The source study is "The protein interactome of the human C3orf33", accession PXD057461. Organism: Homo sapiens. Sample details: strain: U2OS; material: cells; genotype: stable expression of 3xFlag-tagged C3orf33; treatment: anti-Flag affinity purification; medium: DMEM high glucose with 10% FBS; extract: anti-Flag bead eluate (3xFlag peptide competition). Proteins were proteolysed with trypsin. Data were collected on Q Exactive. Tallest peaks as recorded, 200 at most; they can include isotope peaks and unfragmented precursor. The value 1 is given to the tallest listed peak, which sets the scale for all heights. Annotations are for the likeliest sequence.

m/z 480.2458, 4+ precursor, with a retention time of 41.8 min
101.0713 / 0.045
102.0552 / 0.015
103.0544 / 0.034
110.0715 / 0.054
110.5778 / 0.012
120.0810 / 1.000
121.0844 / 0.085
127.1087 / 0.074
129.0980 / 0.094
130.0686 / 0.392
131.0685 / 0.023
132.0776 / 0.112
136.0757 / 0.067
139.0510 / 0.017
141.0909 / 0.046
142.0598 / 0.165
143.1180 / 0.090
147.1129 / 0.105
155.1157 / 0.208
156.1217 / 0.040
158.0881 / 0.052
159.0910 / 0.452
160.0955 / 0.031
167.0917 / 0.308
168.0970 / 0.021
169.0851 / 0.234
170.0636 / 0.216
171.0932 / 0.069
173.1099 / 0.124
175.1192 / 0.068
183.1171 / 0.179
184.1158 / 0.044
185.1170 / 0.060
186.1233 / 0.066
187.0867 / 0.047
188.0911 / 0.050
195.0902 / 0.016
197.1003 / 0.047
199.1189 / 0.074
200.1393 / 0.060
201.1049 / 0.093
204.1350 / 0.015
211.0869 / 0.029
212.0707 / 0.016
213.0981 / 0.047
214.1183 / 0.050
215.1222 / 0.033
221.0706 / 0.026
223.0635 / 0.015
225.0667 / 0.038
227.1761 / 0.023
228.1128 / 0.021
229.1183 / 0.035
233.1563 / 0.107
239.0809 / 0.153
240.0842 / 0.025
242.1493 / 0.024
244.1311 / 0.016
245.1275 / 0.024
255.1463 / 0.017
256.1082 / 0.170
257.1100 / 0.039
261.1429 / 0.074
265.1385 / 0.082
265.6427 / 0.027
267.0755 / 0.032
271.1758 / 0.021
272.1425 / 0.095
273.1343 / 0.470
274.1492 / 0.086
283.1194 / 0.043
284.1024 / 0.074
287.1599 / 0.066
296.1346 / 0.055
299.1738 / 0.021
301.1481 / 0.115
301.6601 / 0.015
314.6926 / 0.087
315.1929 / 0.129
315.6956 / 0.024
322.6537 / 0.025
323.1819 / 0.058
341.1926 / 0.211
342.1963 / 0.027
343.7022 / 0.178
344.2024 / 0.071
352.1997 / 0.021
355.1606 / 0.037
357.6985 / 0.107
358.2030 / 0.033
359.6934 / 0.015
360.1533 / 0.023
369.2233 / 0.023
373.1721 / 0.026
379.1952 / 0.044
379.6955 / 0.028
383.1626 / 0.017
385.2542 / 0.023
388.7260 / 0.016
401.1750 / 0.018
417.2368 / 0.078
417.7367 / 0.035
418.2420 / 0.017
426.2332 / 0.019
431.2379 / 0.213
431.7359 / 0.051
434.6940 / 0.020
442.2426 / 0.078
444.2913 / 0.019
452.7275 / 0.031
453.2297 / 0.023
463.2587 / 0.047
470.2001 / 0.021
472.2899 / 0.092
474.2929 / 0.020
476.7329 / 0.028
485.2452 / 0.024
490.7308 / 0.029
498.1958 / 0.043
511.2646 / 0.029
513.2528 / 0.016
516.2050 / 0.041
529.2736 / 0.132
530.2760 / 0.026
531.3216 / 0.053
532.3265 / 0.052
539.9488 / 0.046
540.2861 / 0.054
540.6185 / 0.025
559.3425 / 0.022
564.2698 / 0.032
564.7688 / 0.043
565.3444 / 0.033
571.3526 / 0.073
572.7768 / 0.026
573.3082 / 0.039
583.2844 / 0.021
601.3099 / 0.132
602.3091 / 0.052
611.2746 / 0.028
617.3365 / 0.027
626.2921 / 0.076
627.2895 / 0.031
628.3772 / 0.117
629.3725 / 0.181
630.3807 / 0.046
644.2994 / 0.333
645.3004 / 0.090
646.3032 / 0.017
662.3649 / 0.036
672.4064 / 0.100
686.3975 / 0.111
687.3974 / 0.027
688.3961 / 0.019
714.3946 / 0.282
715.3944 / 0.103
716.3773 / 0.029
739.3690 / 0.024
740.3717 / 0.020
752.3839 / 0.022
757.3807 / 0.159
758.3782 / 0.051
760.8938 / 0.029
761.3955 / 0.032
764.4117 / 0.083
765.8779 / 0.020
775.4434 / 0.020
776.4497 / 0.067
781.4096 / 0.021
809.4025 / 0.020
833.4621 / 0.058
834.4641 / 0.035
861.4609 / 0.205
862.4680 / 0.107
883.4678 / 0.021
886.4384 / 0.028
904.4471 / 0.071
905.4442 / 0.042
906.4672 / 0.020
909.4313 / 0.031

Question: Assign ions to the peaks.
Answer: 147.1129 y1 +K; 341.1926 y2 +H(+57.02); 442.2426 y3 +T; 529.2736 y4 +S; 265.1385 y4++; 644.2994 y5 +D; 322.6537 y5++; 757.3807 y6 +L; 379.1952 y6++; 904.4471 y7 +F; 452.7275 y7++; 760.8938 y12++; 539.9488 y13+++ +P; 886.4384 b14++; 323.1819 y2-H2O; 511.2646 y4-H2O; 626.2921 y5-H2O; 739.3690 y6-H2O; 752.3839 y12-NH3++; 283.1194 b2-H2O; 284.1024 b2-NH3; 572.7768 b9-NH3++; 273.1343 a2; 498.1958 int DSTH(+57.02); 601.3099 int PSRPY; 714.3946 int PSRPYL; 110.0715 imm H; 120.0810 imm F; 136.0757 imm Y; 159.0910 imm W; 121.0844 imm F isotope; 160.0955 imm W isotope; 265.6427 y4++ isotope; 342.1963 y2 isotope; 379.6955 y6++ isotope; 453.2297 y7++ isotope; 530.2760 y4 isotope; 540.2861 y13+++ isotope; 540.6185 y13+++ 2nd isotope; 602.3091 int PSRPY isotope; 627.2895 y5-H2O isotope; 645.3004 y5 isotope; 646.3032 y5 2nd isotope; 715.3944 int PSRPYL isotope; 740.3717 y6-H2O isotope; 758.3782 y6 isotope; 761.3955 y12++ isotope; 905.4442 y7 isotope

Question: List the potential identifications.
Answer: NWPSRPYLFLDSTH(+57.02)K
Reliability: good, 90%

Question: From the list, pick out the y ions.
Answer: y1, y2, y3, y4, y5, y6, y7, y12 and y13.